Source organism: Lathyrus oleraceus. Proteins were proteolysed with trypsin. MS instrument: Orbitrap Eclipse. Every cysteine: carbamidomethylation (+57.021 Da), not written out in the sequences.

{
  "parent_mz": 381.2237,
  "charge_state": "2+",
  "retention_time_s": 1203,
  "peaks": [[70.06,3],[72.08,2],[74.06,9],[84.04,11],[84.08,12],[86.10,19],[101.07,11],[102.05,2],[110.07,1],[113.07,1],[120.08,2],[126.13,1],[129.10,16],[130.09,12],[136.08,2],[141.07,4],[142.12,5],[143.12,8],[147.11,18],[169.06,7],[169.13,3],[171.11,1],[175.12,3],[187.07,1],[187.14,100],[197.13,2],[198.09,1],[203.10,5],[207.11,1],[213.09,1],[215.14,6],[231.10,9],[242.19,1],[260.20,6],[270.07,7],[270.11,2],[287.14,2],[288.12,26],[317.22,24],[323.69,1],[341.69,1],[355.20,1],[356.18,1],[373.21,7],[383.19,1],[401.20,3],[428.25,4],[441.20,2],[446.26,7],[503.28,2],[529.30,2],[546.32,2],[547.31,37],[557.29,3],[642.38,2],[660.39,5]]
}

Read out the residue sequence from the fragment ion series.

The neutral mass of the precursor (m/z 381.2237, 2+) is 760.433 Da.

y series read C-terminus first; origin at water plus a proton (19.018):
y1 147.11: +128.09 = K
y2 260.20: +113.09 = L/I
y3 317.22: +57.02 = G
y4 446.26: +129.04 = possibly E
y5 547.31: +101.05 = T
y6 660.39: +113.08 = L/I
Step from the last y ion to MH+: 101.05 = T

Result: TLT{129.04}GLK, incomplete where a mass is shown. L = Leu or Ile.

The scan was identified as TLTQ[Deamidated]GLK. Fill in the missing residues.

129.04 Da is Q[Deamidated], whose residues add up to 129.043.
The whole peptide comes to 760.433 Da, against 760.433 measured.

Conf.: very high, 99%
What each peak is:
m/z 187.14: a(2)
m/z 547.31: y(5)
m/z 288.12: internal TQ[Deamidated]G
m/z 317.22: y(3)
m/z 86.10: imm. L/I
m/z 147.11: y(1)
m/z 129.10: y(1)-H2O
m/z 130.09: y(1)-NH3
m/z 84.08: imm. K-NH3
m/z 74.06: a(1)
m/z 231.10: internal TQ[Deamidated]
m/z 143.12: internal GL-CO
m/z 446.26: y(4)
m/z 215.14: b(2)
m/z 260.20: y(2)
m/z 203.10: internal TQ[Deamidated]-CO
m/z 660.39: y(6)
m/z 428.25: y(4)-H2O
m/z 401.20: internal LTQ[Deamidated]G
m/z 270.11: internal TQ[Deamidated]G-H2O
m/z 529.30: y(5)-H2O
m/z 642.38: y(6)-H2O
m/z 197.13: b(2)-H2O
m/z 242.19: y(2)-H2O
m/z 187.07: internal Q[Deamidated]G
m/z 213.09: internal TQ[Deamidated]-H2O
m/z 171.11: internal GL